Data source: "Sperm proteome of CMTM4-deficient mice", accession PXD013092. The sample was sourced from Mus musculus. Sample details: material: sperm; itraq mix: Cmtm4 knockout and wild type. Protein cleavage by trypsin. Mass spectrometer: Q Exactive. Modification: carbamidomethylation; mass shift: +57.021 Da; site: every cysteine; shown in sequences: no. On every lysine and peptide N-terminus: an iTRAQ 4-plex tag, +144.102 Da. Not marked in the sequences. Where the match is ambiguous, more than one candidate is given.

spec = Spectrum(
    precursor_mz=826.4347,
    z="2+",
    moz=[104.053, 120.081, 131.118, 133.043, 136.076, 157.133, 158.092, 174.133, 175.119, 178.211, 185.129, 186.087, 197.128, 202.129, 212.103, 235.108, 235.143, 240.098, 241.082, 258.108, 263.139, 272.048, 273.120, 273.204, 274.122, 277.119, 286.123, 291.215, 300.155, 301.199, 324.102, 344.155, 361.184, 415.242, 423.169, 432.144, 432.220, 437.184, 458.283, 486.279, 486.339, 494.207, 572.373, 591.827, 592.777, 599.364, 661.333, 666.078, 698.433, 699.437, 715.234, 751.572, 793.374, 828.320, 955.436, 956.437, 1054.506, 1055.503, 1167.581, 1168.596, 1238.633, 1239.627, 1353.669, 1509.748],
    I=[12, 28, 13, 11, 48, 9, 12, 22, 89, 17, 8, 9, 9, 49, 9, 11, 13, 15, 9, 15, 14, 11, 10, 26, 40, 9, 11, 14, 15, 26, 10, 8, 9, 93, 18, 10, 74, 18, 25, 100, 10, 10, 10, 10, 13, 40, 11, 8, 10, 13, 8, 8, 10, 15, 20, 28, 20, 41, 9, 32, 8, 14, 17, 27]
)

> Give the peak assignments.
175.119 y1 +R | 361.184 y3 +AD | 432.220 y4 +A | 202.129 b1 +G | 301.199 b2 +V | 415.242 b3 +N | 486.279 b4 +A | 599.364 b5 +I | 698.433 b6 +V | 158.092 y1-17 | 273.120 y2-17 | 344.155 y3-17 | 174.133 a1 | 273.204 a2 | 458.283 a4 | 157.133 AI-28 internal | 185.129 AI internal | 186.087 NA internal | 235.143 VY-28 internal | 258.108 DAA internal | 263.139 VY internal | 300.155 IDA internal | 104.053 Imm-M | 136.076 Imm-Y

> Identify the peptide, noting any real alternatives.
{"GVNAIVYMIDAADR": 0.99}

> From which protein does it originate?
ADP-ribosylation factor-like protein 8B (Arl8b, Q9CQW2), residues 88 to 101.

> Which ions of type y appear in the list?
y1, y3 and y4.

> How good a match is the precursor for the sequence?
Theoretical m/z 826.4333; mass error +1.6 ppm.

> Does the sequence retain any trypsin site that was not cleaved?
No missed cleavages.